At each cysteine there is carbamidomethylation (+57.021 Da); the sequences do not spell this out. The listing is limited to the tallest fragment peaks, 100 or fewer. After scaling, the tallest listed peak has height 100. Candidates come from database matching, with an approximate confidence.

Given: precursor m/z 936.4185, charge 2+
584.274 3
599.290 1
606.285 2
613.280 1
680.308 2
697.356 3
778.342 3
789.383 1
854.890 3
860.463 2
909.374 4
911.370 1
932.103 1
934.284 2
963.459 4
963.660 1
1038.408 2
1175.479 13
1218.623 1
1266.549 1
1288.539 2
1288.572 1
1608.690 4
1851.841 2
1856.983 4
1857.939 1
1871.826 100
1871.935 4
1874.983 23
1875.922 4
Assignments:
prec	1871.826
y10	1175.479
y8	909.374
b8	963.459
y15(2+)	854.890
y7	778.342
b5	584.274
b6	697.356
y5	606.285
y12(2+)	680.308
y9	1038.408
b11	1266.549
y11	1288.572
Possible sequences:
* YVSYAIHEMGDSSQER (0.99)
Modifications: none; Chemical formula: C79H118N22O29S; Calculated mass: 1870.8156 Da; Precursor mass error: +3.7 ppm; Backbone bonds with an ion: 8 of 15; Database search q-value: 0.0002; Precursor neutral mass: 1870.822 Da; Order not shown by the fragments: V2-Y4, G10-D11, S12-R16

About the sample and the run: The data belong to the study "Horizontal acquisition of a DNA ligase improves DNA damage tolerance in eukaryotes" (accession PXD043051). The biological material was derived from Adineta vaga. Conditions of this sample: material: whole animal soluble protein extract. The protein sample was treated with trypsin for digestion. Instrument | timsTOF Pro.